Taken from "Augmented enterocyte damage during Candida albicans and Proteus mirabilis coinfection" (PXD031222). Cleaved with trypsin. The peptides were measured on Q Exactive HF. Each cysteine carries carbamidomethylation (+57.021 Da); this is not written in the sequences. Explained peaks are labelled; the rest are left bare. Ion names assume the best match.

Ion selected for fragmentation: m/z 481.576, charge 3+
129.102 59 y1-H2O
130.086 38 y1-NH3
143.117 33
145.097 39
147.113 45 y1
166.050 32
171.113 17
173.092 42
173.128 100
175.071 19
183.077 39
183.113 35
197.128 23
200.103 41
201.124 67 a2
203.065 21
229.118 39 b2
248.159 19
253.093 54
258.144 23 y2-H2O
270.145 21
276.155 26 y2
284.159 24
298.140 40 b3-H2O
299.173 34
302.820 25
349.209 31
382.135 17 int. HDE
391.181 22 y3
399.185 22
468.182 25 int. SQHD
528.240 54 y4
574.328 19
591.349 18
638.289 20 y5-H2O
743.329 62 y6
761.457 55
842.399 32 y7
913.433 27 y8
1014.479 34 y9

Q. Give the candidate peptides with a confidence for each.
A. {"IDSLTAVSQHDEK": "99%"}

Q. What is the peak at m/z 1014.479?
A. Identity of m/z 1014.479: y9 - the last 9 residues (TAVSQHDEK), charge 1+.

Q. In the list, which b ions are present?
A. b2.

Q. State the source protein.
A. Acetyl-coenzyme A carboxylase carboxyl transferase subunit alpha (accA_1, A0A1Z1SSQ4, Proteus mirabilis), residues 19 to 31 (other genes whose proteins hold it: 1).